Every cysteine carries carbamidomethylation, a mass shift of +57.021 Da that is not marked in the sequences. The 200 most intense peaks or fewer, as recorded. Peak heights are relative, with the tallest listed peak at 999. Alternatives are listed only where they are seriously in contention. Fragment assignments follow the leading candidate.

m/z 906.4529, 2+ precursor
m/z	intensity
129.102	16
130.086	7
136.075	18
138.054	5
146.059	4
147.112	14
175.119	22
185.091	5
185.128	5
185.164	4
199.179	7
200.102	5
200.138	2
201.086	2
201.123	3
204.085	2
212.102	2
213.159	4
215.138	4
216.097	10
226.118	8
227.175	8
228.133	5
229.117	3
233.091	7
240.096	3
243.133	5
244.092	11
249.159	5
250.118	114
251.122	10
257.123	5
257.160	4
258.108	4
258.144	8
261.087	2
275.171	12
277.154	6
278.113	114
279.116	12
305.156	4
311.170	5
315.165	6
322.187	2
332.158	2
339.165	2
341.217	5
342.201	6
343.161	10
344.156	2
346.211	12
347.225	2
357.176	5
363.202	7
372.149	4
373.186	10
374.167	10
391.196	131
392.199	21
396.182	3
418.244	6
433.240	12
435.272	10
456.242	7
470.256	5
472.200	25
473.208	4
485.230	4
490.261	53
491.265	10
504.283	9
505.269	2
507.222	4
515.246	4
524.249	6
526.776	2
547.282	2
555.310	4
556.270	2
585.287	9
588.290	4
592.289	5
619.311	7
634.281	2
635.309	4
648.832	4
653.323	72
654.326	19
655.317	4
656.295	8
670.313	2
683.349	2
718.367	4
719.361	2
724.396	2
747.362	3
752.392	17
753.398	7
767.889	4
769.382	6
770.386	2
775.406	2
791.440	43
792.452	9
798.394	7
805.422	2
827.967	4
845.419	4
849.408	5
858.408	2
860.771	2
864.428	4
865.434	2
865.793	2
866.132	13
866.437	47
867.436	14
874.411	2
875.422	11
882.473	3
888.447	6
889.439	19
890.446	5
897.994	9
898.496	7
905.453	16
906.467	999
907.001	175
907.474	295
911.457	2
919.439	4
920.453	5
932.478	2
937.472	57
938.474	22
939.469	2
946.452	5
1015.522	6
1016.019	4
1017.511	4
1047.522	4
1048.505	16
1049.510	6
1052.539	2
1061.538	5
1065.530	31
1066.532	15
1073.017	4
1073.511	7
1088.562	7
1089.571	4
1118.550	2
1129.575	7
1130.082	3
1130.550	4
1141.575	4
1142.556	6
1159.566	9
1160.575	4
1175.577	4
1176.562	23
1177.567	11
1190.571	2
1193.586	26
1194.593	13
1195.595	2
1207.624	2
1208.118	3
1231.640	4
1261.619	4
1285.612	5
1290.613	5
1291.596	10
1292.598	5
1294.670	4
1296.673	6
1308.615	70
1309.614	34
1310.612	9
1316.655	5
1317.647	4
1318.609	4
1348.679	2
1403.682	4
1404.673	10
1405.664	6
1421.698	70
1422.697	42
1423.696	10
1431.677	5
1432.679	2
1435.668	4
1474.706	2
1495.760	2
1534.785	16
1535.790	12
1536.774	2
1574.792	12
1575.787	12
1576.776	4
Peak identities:
147.11  y1 +K
275.17  y2 +Q
346.21  y3 +A
433.24  y4 +S
490.26  y5 +G
653.32  y6 +Y
752.39  y7 +V
866.44  y8 +N
937.47  y9 +A
1065.53  y10 +Q
1193.59  y11 +Q
1308.62  y12 +D
1421.70  y13 +L
1534.79  y14 +I
767.89  y14 2+
278.11  b2 +NY
391.20  b3 +I
504.28  b4 +L
619.31  b5 +D
747.36  b6 +Q
875.42  b7 +Q
946.45  b8 +A
1159.57  b10 +NV
129.10  y1-H2O
130.09  y1-NH3
257.16  y2-H2O
258.14  y2-NH3
635.31  y6-H2O
849.41  y8-NH3
920.45  y9-NH3
1047.52  y10-H2O
1048.51  y10-NH3
1175.58  y11-H2O
1176.56  y11-NH3
588.29  y11-H2O 2+
1290.61  y12-H2O
1291.60  y12-NH3
1403.68  y13-H2O
1404.67  y13-NH3
261.09  b2-NH3
373.19  b3-H2O
374.17  b3-NH3
250.12  a2
363.20  a3
199.18  int. IL-CO
200.10  int. QA
201.12  int. LD-CO
216.10  int. GSA
227.18  int. IL
229.12  int. LD
244.09  int. DQ
249.16  int. YI-CO
257.12  int. QQ
277.15  int. YI
342.20  int. ILD
344.16  int. GSAQ
357.18  int. LDQ
372.15  int. DQQ
136.08  imm Y
251.12  a2 13C
279.12  b2 13C
392.20  b3 13C
491.27  y5 13C
654.33  y6 13C
753.40  y7 13C
867.44  y8 13C
938.47  y9 13C
939.47  y9 13C2
1049.51  y10-NH3 13C
1066.53  y10 13C
1160.58  b10 13C
1177.57  y11-NH3 13C
1194.59  y11 13C
1195.60  y11 13C2
1292.60  y12-NH3 13C
1309.61  y12 13C
1310.61  y12 13C2
1422.70  y13 13C
1423.70  y13 13C2
1535.79  y14 13C
First choice: NYILDQQANVYGSAQK (99%)
Mods: none
Formula: C79H122N22O27
Calculated monoisotopic mass: 1810.8850 Da
Share of listed intensity explained: 41%
Cleavages seen: 14 of 15
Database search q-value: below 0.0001

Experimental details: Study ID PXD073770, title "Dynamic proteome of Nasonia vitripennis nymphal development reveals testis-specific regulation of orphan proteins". Sampled organism(s): Nasonia vitripennis. Enzymatic digestion was performed using trypsin. For these measurements the instrument was Q Exactive HF.